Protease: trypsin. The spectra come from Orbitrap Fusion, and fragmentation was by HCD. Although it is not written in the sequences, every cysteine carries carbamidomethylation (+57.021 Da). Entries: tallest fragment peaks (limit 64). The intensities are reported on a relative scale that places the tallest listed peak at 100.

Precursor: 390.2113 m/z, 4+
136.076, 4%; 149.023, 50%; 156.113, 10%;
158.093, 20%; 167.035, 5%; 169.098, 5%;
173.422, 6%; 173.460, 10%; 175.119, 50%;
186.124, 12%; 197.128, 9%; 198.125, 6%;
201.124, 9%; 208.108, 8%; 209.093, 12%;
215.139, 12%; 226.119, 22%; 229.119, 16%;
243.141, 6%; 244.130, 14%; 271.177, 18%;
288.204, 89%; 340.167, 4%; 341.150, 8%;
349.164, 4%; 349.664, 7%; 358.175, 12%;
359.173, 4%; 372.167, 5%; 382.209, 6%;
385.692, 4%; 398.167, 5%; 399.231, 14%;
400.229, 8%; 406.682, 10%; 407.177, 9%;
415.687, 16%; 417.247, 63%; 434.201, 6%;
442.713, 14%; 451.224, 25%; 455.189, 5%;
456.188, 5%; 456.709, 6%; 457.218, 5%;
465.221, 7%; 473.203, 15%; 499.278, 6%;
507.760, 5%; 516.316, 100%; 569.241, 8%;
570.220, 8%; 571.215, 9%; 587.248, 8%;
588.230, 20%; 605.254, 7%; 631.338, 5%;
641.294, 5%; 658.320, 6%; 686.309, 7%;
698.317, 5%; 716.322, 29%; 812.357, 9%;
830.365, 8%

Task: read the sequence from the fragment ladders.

Neutral mass 1556.816 Da (precursor m/z 390.2113, 4+).

y ladder, starting at 19.018 for water plus a proton, read from the C-terminus:
y1 175.119: +156.101 = R
y2 288.204: +113.085 = L/I
y3 417.247: +129.043 = E
y4 516.316: +99.069 = V
Intact peptide (MH+) less the final y ion: 1041.51 = an unassigned stretch

From the N-terminus, the b series, with one proton (1.007) as its origin:
b2 244.130: +243.123 = a mass that would fit D + K, or R + S
b3 358.175: +114.045 = N
b4 473.203: +115.028 = D
b5 588.230: +115.027 = D
b6 716.322: +128.092 = K
b7 830.365: +114.043 = N

b 830.365 plus y 516.316 differs from the neutral mass plus two protons by 212.15 = a mass that would fit L/I + V

Partial sequence: {243.123}NDDKN{212.15}VELR. Leu and Ile weigh the same, so both are written L.

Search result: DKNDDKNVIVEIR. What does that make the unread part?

243.123: DK, 243.122 by calculation
212.15: VI, 212.152 by calculation
Calculated mass 1556.816 Da; observed 1556.816 Da.

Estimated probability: 99%
Annotated peaks: y1 (175.119), y2 (288.204), y3 (417.247), y4 (516.316), b2 (244.130), b3 (358.175), b4 (473.203), b5 (588.230), b6 (716.322), b7 (830.365), b7 2+ (415.687), b8 2+ (465.221), y1-NH3 (158.093), y2-NH3 (271.177), y3-H2O (399.231), b2-H2O (226.119), b3-H2O (340.167), b3-NH3 (341.150), b4-H2O (455.189), b5-H2O (570.220), b6-H2O (698.317), b6-H2O 2+ (349.664), b7-H2O (812.357), b7-H2O 2+ (406.682), b7-NH3 2+ (407.177), b8-NH3 2+ (456.709), internal VE-CO (201.124), internal VE (229.119)